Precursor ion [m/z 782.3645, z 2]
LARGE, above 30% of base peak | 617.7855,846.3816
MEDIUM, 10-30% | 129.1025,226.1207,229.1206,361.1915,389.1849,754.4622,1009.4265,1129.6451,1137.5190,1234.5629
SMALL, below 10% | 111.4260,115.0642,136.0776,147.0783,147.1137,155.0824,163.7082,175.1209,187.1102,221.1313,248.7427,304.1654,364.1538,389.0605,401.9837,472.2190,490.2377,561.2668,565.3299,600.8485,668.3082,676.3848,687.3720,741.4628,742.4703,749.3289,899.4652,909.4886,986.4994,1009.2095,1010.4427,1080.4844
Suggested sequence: IDTPGAYPGMGAEER, 0.99
Modified residues: none | Elemental formula: C66H102N18O24S | Cleavages seen: 9 of 14 | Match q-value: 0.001 | Peptide ends: one end was not made by the enzyme | Stretches of unproven order: I1-D2, A6-Y7, G9-M10, G11-E13
Matched peaks: Imm-Y (136.0776), int PG (155.0824), y1 (175.1209), int PGA (226.1207), b2 (229.1206), y2 (304.1654), int PGAY (389.1849), y5 (561.2668), y12²⁺ (617.7855), y13²⁺ (668.3082), y7 (749.3289), y8 (846.3816), y10 (1080.4844), y11 (1137.5190), y12 (1234.5629)

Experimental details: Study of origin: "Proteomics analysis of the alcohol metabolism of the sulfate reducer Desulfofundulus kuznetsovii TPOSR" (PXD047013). Species of origin: Desulfofundulus sp. TPOSR. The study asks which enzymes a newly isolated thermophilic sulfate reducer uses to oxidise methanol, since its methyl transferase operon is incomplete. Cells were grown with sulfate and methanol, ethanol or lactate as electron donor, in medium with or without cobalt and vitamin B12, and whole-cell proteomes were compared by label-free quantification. Recorded for this sample: strain: TPOSR (DSM 110707); genome: GCF_011393055.1; material: cells; treatment: methanol (20 mM) as electron donor; time: mid-exponential phase. Protein digestion was performed with trypsin. Peptides were fragmented with HCD and the spectra were recorded on Orbitrap Exploris 480.